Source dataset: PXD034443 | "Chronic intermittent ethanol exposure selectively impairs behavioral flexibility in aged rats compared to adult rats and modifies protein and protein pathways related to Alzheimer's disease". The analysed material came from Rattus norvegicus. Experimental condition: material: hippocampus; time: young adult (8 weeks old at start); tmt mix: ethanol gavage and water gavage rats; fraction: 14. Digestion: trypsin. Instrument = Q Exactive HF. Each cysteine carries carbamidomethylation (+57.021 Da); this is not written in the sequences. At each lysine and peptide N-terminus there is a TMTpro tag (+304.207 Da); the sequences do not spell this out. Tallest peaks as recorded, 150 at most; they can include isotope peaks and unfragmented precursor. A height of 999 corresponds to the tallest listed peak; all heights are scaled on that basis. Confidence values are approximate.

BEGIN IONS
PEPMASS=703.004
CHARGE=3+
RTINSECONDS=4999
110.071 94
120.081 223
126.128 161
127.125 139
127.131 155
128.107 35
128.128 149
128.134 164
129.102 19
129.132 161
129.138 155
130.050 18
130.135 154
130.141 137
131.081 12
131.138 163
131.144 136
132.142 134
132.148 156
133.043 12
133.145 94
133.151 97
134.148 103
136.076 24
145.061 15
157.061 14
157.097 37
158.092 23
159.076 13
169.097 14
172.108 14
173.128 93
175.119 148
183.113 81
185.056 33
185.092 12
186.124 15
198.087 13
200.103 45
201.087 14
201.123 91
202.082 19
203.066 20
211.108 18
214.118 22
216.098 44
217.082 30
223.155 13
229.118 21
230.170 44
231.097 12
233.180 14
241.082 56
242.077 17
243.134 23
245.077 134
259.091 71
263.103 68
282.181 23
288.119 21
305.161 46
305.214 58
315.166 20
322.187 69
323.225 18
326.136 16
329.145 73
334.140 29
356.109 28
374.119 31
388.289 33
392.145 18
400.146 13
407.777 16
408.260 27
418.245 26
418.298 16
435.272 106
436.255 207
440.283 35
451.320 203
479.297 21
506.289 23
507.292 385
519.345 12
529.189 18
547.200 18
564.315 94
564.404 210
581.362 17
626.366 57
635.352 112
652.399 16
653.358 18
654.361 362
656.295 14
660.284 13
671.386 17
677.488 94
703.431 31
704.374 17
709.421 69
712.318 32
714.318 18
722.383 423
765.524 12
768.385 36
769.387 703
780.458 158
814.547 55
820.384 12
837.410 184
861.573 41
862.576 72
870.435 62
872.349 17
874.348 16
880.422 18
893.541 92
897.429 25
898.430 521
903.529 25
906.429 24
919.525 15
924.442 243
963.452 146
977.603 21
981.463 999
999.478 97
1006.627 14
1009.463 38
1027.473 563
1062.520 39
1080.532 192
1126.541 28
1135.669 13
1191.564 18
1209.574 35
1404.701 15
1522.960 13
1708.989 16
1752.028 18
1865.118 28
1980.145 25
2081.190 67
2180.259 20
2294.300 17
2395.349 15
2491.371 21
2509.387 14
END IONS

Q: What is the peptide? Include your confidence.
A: MAFDEEVGSDSAELFR
Assignment confidence: very high
Could also be: none close

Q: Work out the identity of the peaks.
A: 175.119 = y1; 322.187 = y2; 435.272 = y3; 564.315 = y4; 635.352 = y5; 722.383 = y6; 837.410 = y7; 924.442 = y8; 981.463 = y9; 1080.532 = y10; 1209.574 = y11; 436.255 = b1; 507.292 = b2; 654.361 = b3; 769.387 = b4; 898.430 = b5; 1027.473 = b6; 1126.541 = b7; 158.092 = y1-NH3; 305.161 = y2-NH3; 418.245 = y3-NH3; 820.384 = y7-NH3; 906.429 = y8-H2O; 963.452 = y9-H2O; 1062.520 = y10-H2O; 1191.564 = y11-H2O; 880.422 = b5-H2O; 1009.463 = b6-H2O; 408.260 = a1; 479.297 = a2; 626.366 = a3; 870.435 = a5; 999.478 = a6; 129.102 = internal VG-CO; 131.081 = internal SA-CO; 145.061 = internal GS; 157.097 = internal VG; 159.076 = internal SA; 185.056 = internal SD-H2O; 201.087 = internal AE; 201.123 = internal EV-CO; 203.066 = internal SD; 211.108 = internal EV-H2O; 217.082 = internal DE-CO; 229.118 = internal EV; 231.097 = internal EE-CO; 241.082 = internal EE-H2O; 243.134 = internal EL; 245.077 = internal DE; 259.091 = internal EE; 263.103 = internal FD; 288.119 = internal SAE; 334.140 = internal AFD; 356.109 = internal DEE-H2O; 374.119 = internal DEE; 392.145 = internal FDE; 120.081 = Imm-F; 305.214 = tag ion; 126.128 = reporter; 127.125 = reporter; 127.131 = reporter; 128.128 = reporter; 128.134 = reporter; 129.132 = reporter; 129.138 = reporter; 130.135 = reporter; 130.141 = reporter; 131.138 = reporter; 131.144 = reporter; 132.142 = reporter; 132.148 = reporter; 133.145 = reporter; 133.151 = reporter; 134.148 = reporter